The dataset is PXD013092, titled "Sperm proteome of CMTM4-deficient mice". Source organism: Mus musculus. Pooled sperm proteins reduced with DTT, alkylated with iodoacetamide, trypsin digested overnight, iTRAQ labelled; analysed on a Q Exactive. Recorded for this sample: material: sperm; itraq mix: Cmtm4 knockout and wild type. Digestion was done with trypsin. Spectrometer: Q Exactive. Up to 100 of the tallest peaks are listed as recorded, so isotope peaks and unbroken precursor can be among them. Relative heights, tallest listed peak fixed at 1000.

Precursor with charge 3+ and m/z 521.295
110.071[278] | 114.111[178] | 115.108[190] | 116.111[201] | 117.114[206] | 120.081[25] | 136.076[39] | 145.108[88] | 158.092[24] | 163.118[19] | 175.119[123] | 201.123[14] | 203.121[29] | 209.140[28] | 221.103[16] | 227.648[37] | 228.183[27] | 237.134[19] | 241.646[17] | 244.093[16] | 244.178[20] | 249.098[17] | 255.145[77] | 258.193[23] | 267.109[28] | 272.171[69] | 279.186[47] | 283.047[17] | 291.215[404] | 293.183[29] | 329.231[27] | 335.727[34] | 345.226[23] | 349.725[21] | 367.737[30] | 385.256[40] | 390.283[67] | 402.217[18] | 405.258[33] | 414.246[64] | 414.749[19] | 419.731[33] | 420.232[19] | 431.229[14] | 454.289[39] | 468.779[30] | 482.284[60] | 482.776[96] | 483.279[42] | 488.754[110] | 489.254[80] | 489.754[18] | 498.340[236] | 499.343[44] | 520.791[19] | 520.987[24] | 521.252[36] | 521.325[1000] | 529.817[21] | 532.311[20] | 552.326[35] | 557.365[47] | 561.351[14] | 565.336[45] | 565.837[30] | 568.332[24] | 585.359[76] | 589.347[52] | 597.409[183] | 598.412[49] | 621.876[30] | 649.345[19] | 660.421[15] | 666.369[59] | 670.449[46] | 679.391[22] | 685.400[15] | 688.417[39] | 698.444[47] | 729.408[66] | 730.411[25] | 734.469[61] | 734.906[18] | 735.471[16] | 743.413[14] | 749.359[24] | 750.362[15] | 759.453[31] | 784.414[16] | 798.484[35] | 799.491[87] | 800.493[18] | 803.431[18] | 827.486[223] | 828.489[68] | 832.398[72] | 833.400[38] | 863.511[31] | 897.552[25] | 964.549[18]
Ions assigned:
y(1) +K[+144.1021]: 291.22
y(2) +N: 405.26
y(3) +F: 552.33
y(4) +N: 666.37
y(5) +H: 803.43
y(5)++: 402.22
b(1) +[+144.1021]-I: 258.19
b(2) +A: 329.23
b(4) +PY: 589.35
b(5) +V: 688.42
b(6) +A: 759.45
y(4)-NH3: 649.35
a(4): 561.35
a(5): 660.42
APYV internal: 431.23
immonium H: 110.07
immonium F: 120.08
immonium Y: 136.08
tag ion: 145.11
reporter: 114.11
reporter: 115.11
reporter: 116.11
reporter: 117.11
Sequence: [+144.1021]-IAPYVAHNFNK[+144.1021]
Estimated probability: 99%
Modifications: an iTRAQ 4-plex tag on the N-terminus and an iTRAQ 4-plex tag on K11
Chemical formula: C68[13C]6H112N18[15N]2O17
Calculated monoisotopic mass: 1560.8656 Da
Explained intensity: 31%
Backbone bonds with an ion: 9 of 10
Precursor neutral mass: 1560.863 Da